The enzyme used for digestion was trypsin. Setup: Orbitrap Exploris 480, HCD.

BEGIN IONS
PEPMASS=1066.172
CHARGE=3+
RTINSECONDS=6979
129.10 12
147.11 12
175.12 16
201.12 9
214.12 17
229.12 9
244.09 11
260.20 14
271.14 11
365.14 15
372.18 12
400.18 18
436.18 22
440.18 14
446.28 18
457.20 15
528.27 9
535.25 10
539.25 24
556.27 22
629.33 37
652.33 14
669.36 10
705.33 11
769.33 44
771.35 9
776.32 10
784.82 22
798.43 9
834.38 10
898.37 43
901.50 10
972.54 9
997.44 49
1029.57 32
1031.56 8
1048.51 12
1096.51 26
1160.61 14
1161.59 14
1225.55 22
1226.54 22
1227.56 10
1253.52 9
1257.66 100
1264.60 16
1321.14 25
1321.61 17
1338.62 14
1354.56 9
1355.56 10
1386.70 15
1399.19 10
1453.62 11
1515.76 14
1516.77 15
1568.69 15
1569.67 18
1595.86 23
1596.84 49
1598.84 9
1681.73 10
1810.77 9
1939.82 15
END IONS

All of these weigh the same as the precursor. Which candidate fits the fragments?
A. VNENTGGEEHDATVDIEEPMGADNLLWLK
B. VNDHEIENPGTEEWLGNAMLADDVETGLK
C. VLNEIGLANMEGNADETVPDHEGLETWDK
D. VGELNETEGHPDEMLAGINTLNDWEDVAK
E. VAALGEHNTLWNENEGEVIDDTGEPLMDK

A
Per candidate, the matched b and y ions number 20 for A, 3 for B, 1 for C, 3 for D and 2 for E.

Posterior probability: 0.90
Peaks accounted for:
y11: 1257.66
y11(2+): 629.33
y9: 1029.57
b15(2+): 784.82
y3: 446.28
b2: 214.12
y12: 1386.70
b4: 457.20
y13 isotope: 1516.77
b18: 1939.82
b4-17: 440.18
y2: 260.20
y10: 1160.61
y13: 1515.76
y1-18: 129.10
y1: 147.11
int GGE: 244.09
b14: 1453.62
b13 isotope: 1355.56
y7: 901.50
b16: 1681.73
b15-17(2+): 776.32
b12: 1253.52
b13: 1354.56
y8: 972.54
b17: 1810.77
Likely interfering peptide: VGNEGVITVEEAKTAETELEVVEGM[+15.9949]QFDR (3+, m/z 1065.85): y1 175.12, b3 271.14, b4 400.18, b6 556.27, b7 669.36, y6 769.33, y7 898.37, y8 997.44, y9 1096.51, y10 1225.55